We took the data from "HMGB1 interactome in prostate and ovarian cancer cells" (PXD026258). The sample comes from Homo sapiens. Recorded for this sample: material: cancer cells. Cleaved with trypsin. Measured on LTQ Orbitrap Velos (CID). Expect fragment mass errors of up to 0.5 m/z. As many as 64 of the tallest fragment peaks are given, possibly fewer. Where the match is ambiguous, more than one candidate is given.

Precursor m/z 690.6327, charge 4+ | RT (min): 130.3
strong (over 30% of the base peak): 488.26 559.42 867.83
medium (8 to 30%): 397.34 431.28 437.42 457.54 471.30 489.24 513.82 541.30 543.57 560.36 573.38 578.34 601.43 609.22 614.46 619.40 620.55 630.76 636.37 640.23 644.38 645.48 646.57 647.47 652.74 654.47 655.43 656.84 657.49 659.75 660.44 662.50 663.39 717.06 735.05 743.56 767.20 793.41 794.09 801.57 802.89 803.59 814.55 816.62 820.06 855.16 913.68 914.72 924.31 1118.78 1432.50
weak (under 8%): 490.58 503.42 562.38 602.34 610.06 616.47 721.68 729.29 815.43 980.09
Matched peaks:
431.28: y4+
488.26: y5+
801.57: y8+
614.46: y12++
721.68: y14++
867.83: y16++
924.31: y17++
743.56: b8+
814.55: b9+
913.68: b10+
767.20: b15++
980.09: b19++
471.30: y5-NH3+
541.30: b6-H2O+ or y6-H2O+
559.42: y6+ or b6+
654.47: b7-H2O+ or y7-H2O+
802.89: b16++ or y15++
489.24: y5+ M+1
815.43: b9+ M+1
914.72: b10+ M+1
Putative IDs:
* AGAPVYLAAVLEYLTAEILELAGNAAR	very high, 99%
Monoisotopic mass: 2758.4905 Da
Precursor mass error: +4.0 ppm
Matched intensity: 48%
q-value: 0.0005
Residues whose order the peaks leave open: A1-A8, E12-Y13, L14-T15, A16-L19, E20-A22, N24-R27